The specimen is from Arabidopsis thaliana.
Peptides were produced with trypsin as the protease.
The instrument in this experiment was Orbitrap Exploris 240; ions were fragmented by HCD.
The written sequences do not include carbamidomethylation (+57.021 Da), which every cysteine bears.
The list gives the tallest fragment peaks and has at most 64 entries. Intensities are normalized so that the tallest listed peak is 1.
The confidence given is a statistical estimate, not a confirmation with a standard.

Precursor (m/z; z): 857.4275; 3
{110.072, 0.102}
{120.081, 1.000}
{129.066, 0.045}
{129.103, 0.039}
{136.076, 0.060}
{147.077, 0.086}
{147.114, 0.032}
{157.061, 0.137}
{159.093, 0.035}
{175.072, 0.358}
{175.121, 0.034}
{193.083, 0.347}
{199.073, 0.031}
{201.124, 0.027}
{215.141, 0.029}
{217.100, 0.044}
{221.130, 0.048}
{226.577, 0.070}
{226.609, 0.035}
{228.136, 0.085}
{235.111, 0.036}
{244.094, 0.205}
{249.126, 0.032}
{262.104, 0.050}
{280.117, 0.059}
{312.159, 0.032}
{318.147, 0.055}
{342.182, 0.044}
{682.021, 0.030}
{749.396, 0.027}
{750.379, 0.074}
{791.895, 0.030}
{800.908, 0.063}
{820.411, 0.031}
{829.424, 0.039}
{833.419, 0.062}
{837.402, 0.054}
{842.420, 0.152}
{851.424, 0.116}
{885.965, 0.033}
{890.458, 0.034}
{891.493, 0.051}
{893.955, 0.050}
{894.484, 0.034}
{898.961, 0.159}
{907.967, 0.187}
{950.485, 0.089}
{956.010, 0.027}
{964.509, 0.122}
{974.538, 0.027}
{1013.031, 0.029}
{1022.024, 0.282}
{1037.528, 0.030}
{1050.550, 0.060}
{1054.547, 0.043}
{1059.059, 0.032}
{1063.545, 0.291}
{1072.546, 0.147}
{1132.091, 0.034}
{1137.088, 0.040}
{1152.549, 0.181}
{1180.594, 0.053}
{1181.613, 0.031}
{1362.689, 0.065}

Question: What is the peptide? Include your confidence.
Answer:
#1 LNNWATHLSDPLHTTIIDTFSSS | 0.99

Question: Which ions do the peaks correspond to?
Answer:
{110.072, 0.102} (immonium H)
{120.081, 1.000} (immonium F)
{129.066, 0.045} (?)
{129.103, 0.039} (?)
{136.076, 0.060} (?)
{147.077, 0.086} (?)
{147.114, 0.032} (?)
{157.061, 0.137} (?)
{159.093, 0.035} (immonium W)
{175.072, 0.358} (y2-H2O)
{175.121, 0.034} (?)
{193.083, 0.347} (y2)
{199.073, 0.031} (?)
{201.124, 0.027} (int. LS)
{215.141, 0.029} (int. TI)
{217.100, 0.044} (int. FS-H2O)
{221.130, 0.048} (int. TF-CO)
{226.577, 0.070} (?)
{226.609, 0.035} (?)
{228.136, 0.085} (b2)
{235.111, 0.036} (int. FS)
{244.094, 0.205} (?)
{249.126, 0.032} (int. TF)
{262.104, 0.050} (y3-H2O)
{280.117, 0.059} (y3)
{312.159, 0.032} (?)
{318.147, 0.055} (?)
{342.182, 0.044} (b3)
{682.021, 0.030} (?)
{749.396, 0.027} (?)
{750.379, 0.074} (b13++)
{791.895, 0.030} (b14-H2O++)
{800.908, 0.063} (b14++)
{820.411, 0.031} (?)
{829.424, 0.039} (?)
{833.419, 0.062} (?)
{837.402, 0.054} (b7)
{842.420, 0.152} (b15-H2O++)
{851.424, 0.116} (b15++)
{885.965, 0.033} (?)
{890.458, 0.034} (?)
{891.493, 0.051} (?)
{893.955, 0.050} (?)
{894.484, 0.034} (?)
{898.961, 0.159} (b16-H2O++)
{907.967, 0.187} (b16++)
{950.485, 0.089} (b8)
{956.010, 0.027} (?)
{964.509, 0.122} (b17++)
{974.538, 0.027} (?)
{1013.031, 0.029} (?)
{1022.024, 0.282} (b18++)
{1037.528, 0.030} (b9)
{1050.550, 0.060} (?)
{1054.547, 0.043} (?)
{1059.059, 0.032} (?)
{1063.545, 0.291} (b19-H2O++)
{1072.546, 0.147} (b19++)
{1132.091, 0.034} (?)
{1137.088, 0.040} (b20-H2O++)
{1152.549, 0.181} (b10)
{1180.594, 0.053} (b21-H2O++)
{1181.613, 0.031} (?)
{1362.689, 0.065} (b12)

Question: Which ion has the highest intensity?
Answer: Ion immonium F is the peak at m/z 120.081: the immonium ion of phenylalanine.

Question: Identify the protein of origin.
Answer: Chlorophyll a-b binding protein CP29.1, chloroplastic (LHCB4.1, Q07473), residues 268 to 290 (other genes whose proteins hold it: 3).

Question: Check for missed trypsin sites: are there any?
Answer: The peptide contains none.

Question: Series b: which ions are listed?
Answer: b2, b3, b7, b8, b9, b10, b12, b13, b14, b15, b16, b17, b18 and b19.